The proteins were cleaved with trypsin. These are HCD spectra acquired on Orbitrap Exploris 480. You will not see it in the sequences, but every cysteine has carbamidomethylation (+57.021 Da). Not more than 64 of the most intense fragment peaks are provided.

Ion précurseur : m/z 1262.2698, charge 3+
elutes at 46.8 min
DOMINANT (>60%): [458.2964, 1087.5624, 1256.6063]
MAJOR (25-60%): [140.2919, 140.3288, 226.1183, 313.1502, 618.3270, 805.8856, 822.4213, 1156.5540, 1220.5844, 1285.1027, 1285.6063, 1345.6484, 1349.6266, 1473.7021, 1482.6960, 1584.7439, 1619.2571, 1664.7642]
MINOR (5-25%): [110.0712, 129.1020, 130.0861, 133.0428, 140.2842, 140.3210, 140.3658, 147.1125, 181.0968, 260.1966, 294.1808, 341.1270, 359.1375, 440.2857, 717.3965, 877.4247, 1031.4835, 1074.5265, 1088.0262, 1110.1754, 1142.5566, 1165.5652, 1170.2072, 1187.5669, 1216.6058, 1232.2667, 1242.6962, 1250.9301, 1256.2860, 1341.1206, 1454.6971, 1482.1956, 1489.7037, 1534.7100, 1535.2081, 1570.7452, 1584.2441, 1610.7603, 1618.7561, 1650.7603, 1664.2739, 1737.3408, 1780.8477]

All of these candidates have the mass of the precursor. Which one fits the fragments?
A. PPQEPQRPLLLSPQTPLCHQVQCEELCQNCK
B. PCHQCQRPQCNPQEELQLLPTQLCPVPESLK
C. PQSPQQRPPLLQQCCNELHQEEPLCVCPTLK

C fits best.

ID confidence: 99%
Fragment matches: 147.1125 y1, 260.1966 y2, 458.2964 y4, 618.3270 y5, 717.3965 y6, 877.4247 y7, 1087.5624 y9, 1216.6058 y10, 1345.6484 y11, 1473.7021 y12, 1610.7603 y13, 805.8856 y13(2+), 1482.1956 y24(2+), 226.1183 b2, 313.1502 b3, 822.4213 b7, 1242.6962 b11, 1031.4835 b17(2+), 1088.0262 b18(2+), 1156.5540 b19(2+), 1220.5844 b20(2+), 1285.1027 b21(2+), 1349.6266 b22(2+), 1454.6971 b24(2+), 1534.7100 b25(2+), 1584.2441 b26(2+), 129.1020 y1-H2O, 130.0861 y1-NH3, 440.2857 y4-H2O, 1341.1206 b22-NH3(2+), 1256.6063 p-NH3(3+), 341.1270 int CPT-H2O, 359.1375 int CPT, 110.0712 Imm-H, 133.0428 Imm-C(cam), 1285.6063 b21(2+) isotope, 1482.6960 y24(2+) isotope, 1535.2081 b25(2+) isotope, 1584.7439 b26(2+) isotope